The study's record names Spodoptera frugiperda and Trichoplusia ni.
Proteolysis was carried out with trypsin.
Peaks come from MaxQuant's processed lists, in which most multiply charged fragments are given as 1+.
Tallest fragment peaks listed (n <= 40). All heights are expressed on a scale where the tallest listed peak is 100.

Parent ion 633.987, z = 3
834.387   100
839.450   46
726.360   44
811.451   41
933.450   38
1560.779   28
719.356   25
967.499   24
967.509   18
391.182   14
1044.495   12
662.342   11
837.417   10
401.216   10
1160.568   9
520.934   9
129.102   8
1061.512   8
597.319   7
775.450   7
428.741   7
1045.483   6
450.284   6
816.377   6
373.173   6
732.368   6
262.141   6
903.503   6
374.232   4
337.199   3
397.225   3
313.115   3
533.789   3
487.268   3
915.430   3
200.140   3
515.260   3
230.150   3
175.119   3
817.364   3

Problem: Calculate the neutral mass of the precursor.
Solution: Result 1898.939 Da; calc: (m/z − 1.00728) × 3.

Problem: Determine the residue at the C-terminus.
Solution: Lysine (K).

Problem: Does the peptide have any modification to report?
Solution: Yes. Modification entry: oxidation on M5 and deamidation on N10.

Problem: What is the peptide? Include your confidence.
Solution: {"KAHIM[Oxidation]EIQVN[Deamidated]GGTIEDK": "confident, 99%"}

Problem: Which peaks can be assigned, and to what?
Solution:
- 262.141: y2
- 391.182: y3
- 662.342: y6
- 719.356: y7
- 834.387: y8
- 933.450: y9
- 1061.512: y10
- 200.140: b2
- 337.199: b3
- 450.284: b4
- 597.319: b5
- 726.360: b6
- 839.450: b7
- 967.499: b8
- 533.789: b9++
- 129.102: y1-H2O
- 373.173: y3-H2O
- 816.377: y8-H2O
- 817.364: y8-NH3
- 915.430: y9-H2O
- 1044.495: y10-NH3
- 775.450: b7-CH4SO
- 903.503: b8-CH4SO
- 811.451: a7

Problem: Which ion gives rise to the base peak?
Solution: The peak at m/z 834.387 is assigned to y8, which represents the last 8 residues (NGGTIEDK), charge 1+.